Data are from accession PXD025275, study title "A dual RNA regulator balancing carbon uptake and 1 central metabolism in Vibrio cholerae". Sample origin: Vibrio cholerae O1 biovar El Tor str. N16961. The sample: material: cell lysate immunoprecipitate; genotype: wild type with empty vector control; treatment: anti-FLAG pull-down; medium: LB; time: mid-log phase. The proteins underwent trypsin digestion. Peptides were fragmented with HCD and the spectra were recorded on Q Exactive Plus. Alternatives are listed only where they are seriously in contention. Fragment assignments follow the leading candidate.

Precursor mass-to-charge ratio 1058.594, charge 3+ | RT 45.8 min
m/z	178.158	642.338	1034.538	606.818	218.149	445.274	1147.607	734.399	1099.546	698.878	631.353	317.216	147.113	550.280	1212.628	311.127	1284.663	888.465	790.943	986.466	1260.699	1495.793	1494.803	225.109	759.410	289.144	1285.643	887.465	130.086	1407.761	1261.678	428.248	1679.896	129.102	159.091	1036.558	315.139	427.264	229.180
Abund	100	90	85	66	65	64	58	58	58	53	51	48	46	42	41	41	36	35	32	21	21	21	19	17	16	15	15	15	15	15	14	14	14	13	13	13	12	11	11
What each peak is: {"y(1) +K": 147.113, "y(2) +A": 218.149, "y(3) +V": 317.216, "y(4) +Q": 445.274, "y(5) +W": 631.353, "y(6) +Q": 759.410, "y(7) +Q": 887.465, "y(8) +F": 1034.538, "y(9) +L": 1147.607, "y(10) +L": 1260.699, "y(11) +F": 1407.761, "y(12) +S": 1494.803, "b(8)": 986.466, "b(9) +L": 1099.546, "b(9)^2": 550.280, "b(10) +I": 1212.628, "b(10)^2": 606.818, "b(11)^2 +A": 642.338, "b(12)^2 +L": 698.878, "b(13)^2 +A": 734.399, "b(14)^2 +L": 790.943, "y(1)-18": 129.102, "y(1)-17": 130.086, "y(4)-18": 427.264, "y(4)-17": 428.248, "imm. W": 159.091}
ID: [Formyl]-MDSQRNILLIALALVSFLLFQQWQVAK - good
Elemental formula: C148H237N37O38S
Theoretical neutral mass: 3172.7471 Da
Bond coverage: 19 of 26
Observed mass: 3172.760 Da
Order not fixed by the main ion series: M1-L8